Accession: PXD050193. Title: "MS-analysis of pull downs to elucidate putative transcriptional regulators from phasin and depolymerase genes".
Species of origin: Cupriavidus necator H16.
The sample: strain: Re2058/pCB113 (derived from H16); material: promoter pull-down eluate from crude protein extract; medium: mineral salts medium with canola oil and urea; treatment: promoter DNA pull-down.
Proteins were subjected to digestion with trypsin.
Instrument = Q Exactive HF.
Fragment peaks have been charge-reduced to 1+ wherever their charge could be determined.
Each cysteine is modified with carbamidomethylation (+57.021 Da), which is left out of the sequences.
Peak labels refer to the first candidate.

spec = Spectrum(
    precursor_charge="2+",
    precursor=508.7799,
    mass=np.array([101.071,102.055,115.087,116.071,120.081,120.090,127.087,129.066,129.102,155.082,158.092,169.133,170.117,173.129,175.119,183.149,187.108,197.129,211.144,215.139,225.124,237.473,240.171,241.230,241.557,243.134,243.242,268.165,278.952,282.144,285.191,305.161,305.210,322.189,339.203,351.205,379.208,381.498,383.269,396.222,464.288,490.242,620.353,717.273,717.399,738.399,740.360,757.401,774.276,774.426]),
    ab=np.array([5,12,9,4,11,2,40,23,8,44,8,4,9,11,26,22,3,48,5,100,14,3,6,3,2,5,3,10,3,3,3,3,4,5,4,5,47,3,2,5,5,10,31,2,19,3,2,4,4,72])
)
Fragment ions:
175.12 y1
322.19 y2
379.21 y3
620.35 y5
717.40 y6
774.43 y7
243.13 b2
158.09 y1-NH3
305.16 y2-NH3
490.24 y4-NH3
757.40 y7-NH3
225.12 b2-H2O
282.14 b3-H2O
102.06 a1
215.14 a2
127.09 internal GP-CO
155.08 internal GP
183.15 internal PL-CO
211.14 internal PL
268.17 internal IGP
339.20 internal PLQ
396.22 internal GPLQ
101.07 imm Q
120.08 imm F
Possible identities:
#1 EIGPLQGFR (confidence 99%)
Mods: none | Cleavages seen: 6 of 8 | Taxon: Cupriavidus necator | Neutral mass: 1015.545 Da | Order not fixed by the main ion series: E1-I2, L5-Q6